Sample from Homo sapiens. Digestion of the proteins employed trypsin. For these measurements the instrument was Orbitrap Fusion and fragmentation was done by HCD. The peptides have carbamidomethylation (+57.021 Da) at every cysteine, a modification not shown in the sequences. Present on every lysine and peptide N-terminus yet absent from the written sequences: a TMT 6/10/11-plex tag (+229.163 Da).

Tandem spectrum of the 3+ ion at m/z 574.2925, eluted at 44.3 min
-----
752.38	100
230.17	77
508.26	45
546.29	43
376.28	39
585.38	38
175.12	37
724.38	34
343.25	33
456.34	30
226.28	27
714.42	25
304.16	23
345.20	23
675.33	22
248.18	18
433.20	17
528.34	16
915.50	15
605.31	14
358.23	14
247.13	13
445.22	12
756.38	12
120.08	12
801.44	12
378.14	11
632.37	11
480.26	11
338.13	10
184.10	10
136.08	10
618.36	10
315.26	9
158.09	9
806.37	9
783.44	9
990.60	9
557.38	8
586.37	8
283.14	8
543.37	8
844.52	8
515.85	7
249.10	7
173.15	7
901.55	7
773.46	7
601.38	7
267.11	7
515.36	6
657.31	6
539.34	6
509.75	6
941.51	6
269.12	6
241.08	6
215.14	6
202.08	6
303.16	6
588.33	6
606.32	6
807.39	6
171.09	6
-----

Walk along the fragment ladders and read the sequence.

A precursor at m/z 574.2925 with charge 3+ means a neutral mass of 1719.856 Da.

From a start of water plus a proton (19.018), the y ions read from the C-terminal end:
y1 175.12: +156.10 = R
y2 304.16: +129.04 = E
y3 433.20: +129.04 = E
y4 546.29: +113.09 = L/I
y5 675.33: +129.04 = E
y6 806.37: +131.04 = M
Mass difference, last y ion to MH+: 914.49 = an unassigned stretch

b ions, from the N-terminus, starting at a proton (1.007):
b1 343.25: +342.24 = L/I with the terminal +229.16
b2 456.34: +113.09 = L/I
b3 585.38: +129.04 = E
b4 714.42: +129.04 = E
b5 801.44: +87.02 = S
b6 915.50: +114.06 = N

It matches LLEESNMELEER, which is 1719.855 Da by calculation. The steps do not tell L from I, so the letters chosen there are not shown by the ladders.

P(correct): 99%
Ion assignments:
230.17  intact tag
546.29  y4
585.38  b3
175.12  y1
343.25  b1
456.34  b2
714.42  b4
304.16  y2
675.33  y5
433.20  y3
915.50  b6
801.44  b5
315.26  a1
158.09  y1-NH3
806.37  y6
783.44  b5-H2O
557.38  a3
773.46  a5
657.31  y5-H2O